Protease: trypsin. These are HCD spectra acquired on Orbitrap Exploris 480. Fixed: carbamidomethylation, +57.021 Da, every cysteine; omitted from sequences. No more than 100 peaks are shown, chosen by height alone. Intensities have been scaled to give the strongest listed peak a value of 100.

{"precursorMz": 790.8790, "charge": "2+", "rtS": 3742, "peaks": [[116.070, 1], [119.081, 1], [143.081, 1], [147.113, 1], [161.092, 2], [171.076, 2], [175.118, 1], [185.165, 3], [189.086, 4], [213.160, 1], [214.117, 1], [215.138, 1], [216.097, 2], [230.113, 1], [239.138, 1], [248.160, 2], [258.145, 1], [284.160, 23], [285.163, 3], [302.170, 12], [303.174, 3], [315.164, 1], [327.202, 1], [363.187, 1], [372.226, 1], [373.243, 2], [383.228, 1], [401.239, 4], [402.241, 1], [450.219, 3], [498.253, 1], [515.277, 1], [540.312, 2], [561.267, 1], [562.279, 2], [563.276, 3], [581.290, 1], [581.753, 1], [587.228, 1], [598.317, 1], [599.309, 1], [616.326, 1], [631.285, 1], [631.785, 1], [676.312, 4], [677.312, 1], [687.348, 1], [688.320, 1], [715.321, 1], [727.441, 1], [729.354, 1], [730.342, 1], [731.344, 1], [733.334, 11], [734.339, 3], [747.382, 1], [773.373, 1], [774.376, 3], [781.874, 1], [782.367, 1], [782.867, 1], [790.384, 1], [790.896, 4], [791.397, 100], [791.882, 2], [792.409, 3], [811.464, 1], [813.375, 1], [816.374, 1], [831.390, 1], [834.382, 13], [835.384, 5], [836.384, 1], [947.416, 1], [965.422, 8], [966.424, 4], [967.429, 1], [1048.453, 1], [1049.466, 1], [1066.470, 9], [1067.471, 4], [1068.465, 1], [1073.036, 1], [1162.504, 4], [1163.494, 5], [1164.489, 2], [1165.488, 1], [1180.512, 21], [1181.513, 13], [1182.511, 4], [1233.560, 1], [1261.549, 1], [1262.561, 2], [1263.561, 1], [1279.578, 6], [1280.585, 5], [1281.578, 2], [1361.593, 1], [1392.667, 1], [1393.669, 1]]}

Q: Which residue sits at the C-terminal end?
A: Lysine, i.e. K.

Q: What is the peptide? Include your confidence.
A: STLVNTMTGPESDTK (0.99)

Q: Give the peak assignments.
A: 284.160 [b3-H2O] | 1180.512 [y11] | 1181.513 [y11 13C] | 834.382 [y8] | 302.170 [b3] | 733.334 [y7] | 1066.470 [y10] | 965.422 [y9] | 1279.578 [y12] | 1163.494 [y11-NH3] | 835.384 [y8 13C] | 1280.585 [y12 13C] | 189.086 [b2] | 1067.471 [y10 13C] | 966.424 [y9 13C] | 676.312 [y6] | 401.239 [b4] | 1182.511 [y11 13C2] | 1162.504 [y11-H2O] | 734.339 [y7 13C] | 285.163 [b3-H2O 13C] | 303.174 [b3 13C] | 450.219 [y4] | 185.165 [int(LV-CO)] | 373.243 [a4] | 248.160 [y2] | 1164.489 [y11-NH3 13C] | 1262.561 [y12-NH3] | 171.076 [b2-H2O] | 161.092 [a2] | 1281.578 [y12 13C2] | 216.097 [int(NT)] | 213.160 [int(LV)] | 147.113 [y1] | 677.312 [y6 13C] | 730.342 [b7-NH3] | 363.187 [y3] | 616.326 [b6] | 598.317 [b6-H2O] | 967.429 [y9 13C2] | 1263.561 [y12-NH3 13C] | 315.164 [int(VNT)] | 782.367 [precursor-NH3++] | 402.241 [b4 13C] | 327.202 [int(LVN)] | 1392.667 [y13] | 214.117 [int(VN)] | 581.753 [y11-H2O++] | 1048.453 [y10-H2O] | 688.320 [y13-NH3++] | 215.138 [int(TL)] | 947.416 [y9-H2O] | 729.354 [b7-H2O] | 383.228 [b4-H2O] | 515.277 [b5] | 1165.488 [y11-NH3 13C2] | 782.867 [precursor-NH3++ 13C] | 715.321 [y7-H2O] | 831.390 [b8-NH3] | 1049.466 [y10-H2O 13C] | 816.374 [y8-H2O] | 731.344 [b7-NH3 13C] | 1393.669 [y13 13C] | 781.874 [precursor-H2O++] | 631.285 [y12-H2O++] | 631.785 [y12-H2O++ 13C] | 498.253 [b5-NH3] | 836.384 [y8 13C2]

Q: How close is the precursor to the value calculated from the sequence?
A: The error is +2.2 ppm relative to the theoretical m/z of 790.8773.

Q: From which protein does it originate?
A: Small ribosomal subunit biogenesis GTPase RsgA (rsgA, Q1M8K3, Rhizobium johnstonii), residues 218 to 232; number of other genes with the same peptide: 1.